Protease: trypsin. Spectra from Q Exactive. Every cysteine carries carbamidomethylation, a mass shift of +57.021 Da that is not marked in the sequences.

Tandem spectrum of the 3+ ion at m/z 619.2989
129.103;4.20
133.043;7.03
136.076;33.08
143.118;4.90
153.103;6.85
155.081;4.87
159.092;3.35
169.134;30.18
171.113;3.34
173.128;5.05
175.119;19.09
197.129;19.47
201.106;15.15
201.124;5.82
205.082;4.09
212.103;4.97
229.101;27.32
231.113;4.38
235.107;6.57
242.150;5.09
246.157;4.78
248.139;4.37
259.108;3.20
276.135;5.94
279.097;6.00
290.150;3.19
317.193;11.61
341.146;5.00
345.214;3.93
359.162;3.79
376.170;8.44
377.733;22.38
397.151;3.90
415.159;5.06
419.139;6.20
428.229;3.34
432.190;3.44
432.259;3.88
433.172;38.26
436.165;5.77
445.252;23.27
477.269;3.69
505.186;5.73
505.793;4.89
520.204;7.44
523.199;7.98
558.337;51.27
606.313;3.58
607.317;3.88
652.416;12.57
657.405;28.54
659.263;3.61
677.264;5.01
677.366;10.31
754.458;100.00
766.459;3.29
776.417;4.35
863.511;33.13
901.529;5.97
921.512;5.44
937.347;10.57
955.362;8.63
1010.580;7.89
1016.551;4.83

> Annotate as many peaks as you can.
175.119 [y1] | 246.157 [y2] | 317.193 [y3] | 445.252 [y4] | 558.337 [y5] | 657.405 [y6] | 754.458 [y7] | 377.733 [y7^2] | 901.529 [y8] | 1016.551 [y9] | 276.135 [b2] | 436.165 [b3] | 523.199 [b4] | 955.362 [b8] | 428.229 [y4-NH3] | 259.108 [b2-NH3] | 419.139 [b3-NH3] | 505.186 [b4-H2O] | 659.263 [b6-H2O] | 937.347 [b8-H2O] | 248.139 [a2] | 155.081 [PG internal] | 169.134 [PV-CO internal] | 197.129 [PV internal] | 242.150 [IQ internal] | 279.097 [YD internal] | 433.172 [PGYD internal] | 133.043 [C(cam) immonium] | 136.076 [Y immonium]

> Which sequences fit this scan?
  QFCSPGYDFPVIQAAR (prob. 99%)

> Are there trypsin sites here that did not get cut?
Zero missed sites.

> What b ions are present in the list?
b2, b3, b4 and b8.

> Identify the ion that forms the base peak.
That's y7 at m/z 754.458, in other words the last 7 residues (PVIQAAR), charge 1+.

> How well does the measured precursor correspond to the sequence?
+1.4 ppm, based on a calculated m/z of 619.2980.